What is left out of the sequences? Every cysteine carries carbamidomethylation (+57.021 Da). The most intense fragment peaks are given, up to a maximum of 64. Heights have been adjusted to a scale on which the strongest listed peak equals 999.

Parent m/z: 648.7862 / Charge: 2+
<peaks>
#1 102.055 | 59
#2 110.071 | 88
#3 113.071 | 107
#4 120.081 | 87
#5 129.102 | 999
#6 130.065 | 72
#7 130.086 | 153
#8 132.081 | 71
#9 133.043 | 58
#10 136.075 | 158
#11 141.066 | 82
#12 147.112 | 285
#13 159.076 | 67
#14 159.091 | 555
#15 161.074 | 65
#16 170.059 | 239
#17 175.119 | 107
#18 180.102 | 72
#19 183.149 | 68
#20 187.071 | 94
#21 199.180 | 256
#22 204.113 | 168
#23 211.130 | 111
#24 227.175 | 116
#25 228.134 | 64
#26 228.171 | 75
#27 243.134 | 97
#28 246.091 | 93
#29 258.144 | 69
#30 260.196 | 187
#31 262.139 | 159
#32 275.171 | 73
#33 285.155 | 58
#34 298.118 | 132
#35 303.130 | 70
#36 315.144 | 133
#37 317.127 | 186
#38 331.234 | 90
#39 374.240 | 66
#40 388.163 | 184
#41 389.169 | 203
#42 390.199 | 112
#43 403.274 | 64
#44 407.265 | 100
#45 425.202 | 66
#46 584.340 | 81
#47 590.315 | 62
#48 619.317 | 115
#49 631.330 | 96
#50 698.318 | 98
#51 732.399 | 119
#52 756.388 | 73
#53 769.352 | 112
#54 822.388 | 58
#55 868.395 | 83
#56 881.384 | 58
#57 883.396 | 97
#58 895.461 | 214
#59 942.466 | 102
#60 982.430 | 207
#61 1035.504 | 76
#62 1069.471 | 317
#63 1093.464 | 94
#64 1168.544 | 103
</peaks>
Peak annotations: y1-H2O+ = 129.102, W immonium = 159.091, y1+ = 147.112, y8+ = 982.430, y1-NH3+ = 130.086, b2+ = 315.144, b2-NH3+ = 298.118, y9-NH3+ = 1093.464, y2+ = 275.171, y2-NH3+ = 258.144, y3+ = 374.240, y5+ = 590.315, E immonium = 102.055, y7+ = 881.384, C(cam) immonium = 133.043
Possible identities:
1. WQTCMSEVQK, 0.90
Modified residues: only the fixed ones
Theoretical neutral mass: 1295.5638 Da
Precursor mass error: -4.6 ppm
Explained intensity: 35%
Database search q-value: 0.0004
Protein match: Endothelin-converting enzyme homolog isoform X1 (LOC116305239, A0A6P8IYD3)
Order not fixed by the main ion series: W1-Q2, C4-M5, S6-E7

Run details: Sample species: Actinia fragacea. Sample details: material: nematocysts; extract: SDT buffer protein extract, trypsin digest. For digestion, trypsin was used. Mass spectrometer used: Q Exactive HF.